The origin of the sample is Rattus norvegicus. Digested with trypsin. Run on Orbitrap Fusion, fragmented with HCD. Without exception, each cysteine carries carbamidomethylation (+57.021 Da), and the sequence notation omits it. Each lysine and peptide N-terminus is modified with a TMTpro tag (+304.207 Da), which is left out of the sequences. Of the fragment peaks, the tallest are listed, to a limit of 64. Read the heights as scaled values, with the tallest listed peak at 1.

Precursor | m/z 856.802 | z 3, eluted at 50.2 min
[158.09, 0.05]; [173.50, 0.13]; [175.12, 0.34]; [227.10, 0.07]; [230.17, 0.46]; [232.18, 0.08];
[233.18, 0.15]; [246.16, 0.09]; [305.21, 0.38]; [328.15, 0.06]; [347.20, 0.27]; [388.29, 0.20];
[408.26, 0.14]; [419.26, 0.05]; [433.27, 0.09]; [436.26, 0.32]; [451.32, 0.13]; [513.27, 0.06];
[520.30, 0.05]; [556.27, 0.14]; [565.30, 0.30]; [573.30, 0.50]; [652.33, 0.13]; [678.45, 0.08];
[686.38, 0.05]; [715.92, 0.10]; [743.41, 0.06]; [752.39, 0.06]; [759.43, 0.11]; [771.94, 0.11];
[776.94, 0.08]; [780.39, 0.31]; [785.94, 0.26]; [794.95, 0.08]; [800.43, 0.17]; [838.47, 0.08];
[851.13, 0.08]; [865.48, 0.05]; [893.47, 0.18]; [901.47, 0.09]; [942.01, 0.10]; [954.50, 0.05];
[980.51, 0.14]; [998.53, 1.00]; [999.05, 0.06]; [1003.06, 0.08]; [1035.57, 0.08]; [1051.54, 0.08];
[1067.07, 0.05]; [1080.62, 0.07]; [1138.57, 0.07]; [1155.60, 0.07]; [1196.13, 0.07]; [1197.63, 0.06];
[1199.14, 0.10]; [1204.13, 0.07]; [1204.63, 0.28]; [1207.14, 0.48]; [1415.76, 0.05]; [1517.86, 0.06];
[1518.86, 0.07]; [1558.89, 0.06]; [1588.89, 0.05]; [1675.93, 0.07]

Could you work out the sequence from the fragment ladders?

Precursor: m/z 856.802; charge: 3+; neutral mass: 2567.384 Da.

y ladder, read from the C-terminal end, beginning with water plus a proton (19.018):
y1 175.12: +156.10 = R
y2 246.16: +71.04 = A
y3 347.20: +101.04 = T
y5 573.30: +226.10 = a mass that would fit E + P
y6 686.38: +113.08 = L/I
y7 743.41: +57.03 = G
y8 800.43: +57.02 = G
y9 901.47: +101.04 = T
y10 998.53: +97.06 = P
y12 1517.86: +519.33 = a mass that would fit K(+304.21) + S
y13 1588.89: +71.03 = A
y14 1675.93: +87.04 = S
Intact peptide (MH+) less the final y ion: 892.46 = a stretch of undetermined residues

The b ions, taken from the N-terminus, build up from a proton (1.007):
b1 436.26: +435.25 = M with the terminal +304.21
b2 565.30: +129.04 = E
b3 652.33: +87.03 = S
b4 780.39: +128.06 = Q
b5 893.47: +113.08 = L/I
b6 980.51: +87.04 = S
b7 1051.54: +71.03 = A
b8 1138.57: +87.03 = S

Between the cleavages of b 1138.57 and y 998.53, by the precursor mass: 432.30 = K(+304.21)

These steps get as far as MESQLSASKPTGGL<226.10>TAR, leaving the gaps open. L = Leu or Ile.

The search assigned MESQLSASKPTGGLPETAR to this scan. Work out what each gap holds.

226.10 = PE (calculated 226.095)
The peptide's calculated mass is 2567.387 Da.

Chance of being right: 99%
Explained peaks: 158.09 y1-NH3; 175.12 y1; 227.10 int(PE); 246.16 y2; 305.21 tag ion; 328.15 int(PET); 347.20 y3; 408.26 a1; 436.26 b1; 556.27 y5-NH3; 565.30 b2; 573.30 y5; 652.33 b3; 686.38 y6; 715.92 y11(2+); 743.41 y7; 752.39 a4; 759.43 y12(2+); 776.94 b9-H2O(2+); 780.39 b4; 785.94 b9(2+); 794.95 y13(2+); 800.43 y8; 838.47 y14(2+); 851.13 p-NH3(3+); 865.48 a5; 893.47 b5; 901.47 y9; 942.01 b13(2+); 980.51 b6; 998.53 y10; 1051.54 b7; 1067.07 y18(2+); 1138.57 b8; 1517.86 y12; 1518.86 y12 iso1; 1588.89 y13; 1675.93 y14